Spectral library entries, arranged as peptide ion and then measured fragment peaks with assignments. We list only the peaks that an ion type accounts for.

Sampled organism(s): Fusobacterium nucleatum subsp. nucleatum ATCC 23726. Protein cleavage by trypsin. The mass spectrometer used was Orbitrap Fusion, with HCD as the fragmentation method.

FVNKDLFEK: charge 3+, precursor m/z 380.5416
pico 120.081 intens. 999 [Imm-F]
pico 129.102 intens. 215 [y1-H2O]
pico 130.086 intens. 108 [y1-NH3]
pico 147.113 intens. 127 [y1]
pico 201.124 intens. 28 [internal DL-CO]
pico 214.118 intens. 15 [internal VN]
pico 219.150 intens. 137 [a2]
pico 229.119 intens. 36 [internal DL]
pico 233.165 intens. 21 [internal LF-CO]
pico 243.145 intens. 35 [internal NK]
pico 244.132 intens. 16 [internal KD]
pico 247.145 intens. 16 [b2]
pico 249.124 intens. 31 [internal FE-CO]
pico 258.146 intens. 105 [y2-H2O]
pico 261.160 intens. 17 [internal LF]
pico 276.156 intens. 66 [y2]
pico 277.120 intens. 28 [internal FE]
pico 357.216 intens. 11 [internal KDL]
pico 358.176 intens. 50 [internal NKD]
pico 376.187 intens. 23 [internal DLF]
pico 390.216 intens. 18 [y6++]
pico 423.225 intens. 80 [y3]
pico 438.726 intens. 11 [y7-NH3++]
pico 447.243 intens. 14 [y7++]
pico 457.243 intens. 20 [internal VNKD]
pico 471.255 intens. 16 [internal NKDL]
pico 536.308 intens. 45 [y4]
pico 604.307 intens. 13 [b5]
pico 633.323 intens. 13 [y5-H2O]
pico 634.313 intens. 12 [y5-NH3]
pico 651.337 intens. 75 [y5]
pico 779.427 intens. 32 [y6]
pico 893.474 intens. 14 [y7]
Confidence in the match: 99%

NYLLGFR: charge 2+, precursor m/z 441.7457
pico 112.087 intens. 36 [Imm-R-NH3]
pico 120.080 intens. 296 [Imm-F]
pico 136.075 intens. 679 [Imm-Y]
pico 143.118 intens. 93 [internal LG-CO]
pico 158.092 intens. 142 [y1-NH3]
pico 171.113 intens. 37 [internal LG]
pico 175.119 intens. 331 [y1]
pico 177.102 intens. 109 [internal GF-CO]
pico 205.097 intens. 128 [internal GF]
pico 250.119 intens. 934 [a2]
pico 261.088 intens. 60 [b2-NH3]
pico 278.113 intens. 173 [b2]
pico 305.162 intens. 109 [y2-NH3]
pico 322.191 intens. 48 [y2]
pico 362.183 intens. 224 [y3-NH3]
pico 373.185 intens. 62 [b3-H2O]
pico 374.177 intens. 63 [b3-NH3]
pico 379.209 intens. 468 [y3]
pico 391.198 intens. 157 [b3]
pico 475.266 intens. 140 [y4-NH3]
pico 492.294 intens. 999 [y4]
pico 588.358 intens. 56 [y5-NH3]
pico 605.378 intens. 871 [y5]
pico 768.446 intens. 88 [y6]
Confidence in the match: 99%